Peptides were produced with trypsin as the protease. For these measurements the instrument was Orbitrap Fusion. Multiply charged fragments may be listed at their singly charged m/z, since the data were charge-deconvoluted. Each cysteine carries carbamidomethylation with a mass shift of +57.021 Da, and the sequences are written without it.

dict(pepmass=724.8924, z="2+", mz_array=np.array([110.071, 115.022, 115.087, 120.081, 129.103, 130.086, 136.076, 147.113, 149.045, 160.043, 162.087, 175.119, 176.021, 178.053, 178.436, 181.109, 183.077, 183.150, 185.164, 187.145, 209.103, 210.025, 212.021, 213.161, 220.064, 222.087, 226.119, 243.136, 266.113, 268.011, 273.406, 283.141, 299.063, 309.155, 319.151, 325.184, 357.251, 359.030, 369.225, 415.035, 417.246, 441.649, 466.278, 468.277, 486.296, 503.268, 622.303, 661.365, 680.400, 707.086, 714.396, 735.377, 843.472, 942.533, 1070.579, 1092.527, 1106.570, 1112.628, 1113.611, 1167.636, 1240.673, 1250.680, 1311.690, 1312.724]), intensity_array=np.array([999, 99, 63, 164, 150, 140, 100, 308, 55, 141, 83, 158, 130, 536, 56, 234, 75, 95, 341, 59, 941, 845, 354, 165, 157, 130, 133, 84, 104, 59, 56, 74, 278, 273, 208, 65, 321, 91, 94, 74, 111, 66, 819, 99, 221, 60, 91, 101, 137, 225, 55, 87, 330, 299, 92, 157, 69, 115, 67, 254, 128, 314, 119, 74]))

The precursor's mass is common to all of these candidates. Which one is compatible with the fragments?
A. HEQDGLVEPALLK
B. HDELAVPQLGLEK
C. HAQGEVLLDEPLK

HAQGEVLLDEPLK, listed as C. A count of matched b and y ions gives 2 for A, 2 for B and 11 for C.

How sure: 99%
Explained peaks:
147.113  y1
357.251  y3
486.296  y4
714.396  y6
1112.628  y10
1240.673  y11
1311.690  y12
209.103  b2
622.303  b6
735.377  b7
1092.527  b10
129.103  y1-H2O
130.086  y1-NH3
468.277  y4-H2O
319.151  b3-H2O
181.109  a2
110.071  immonium H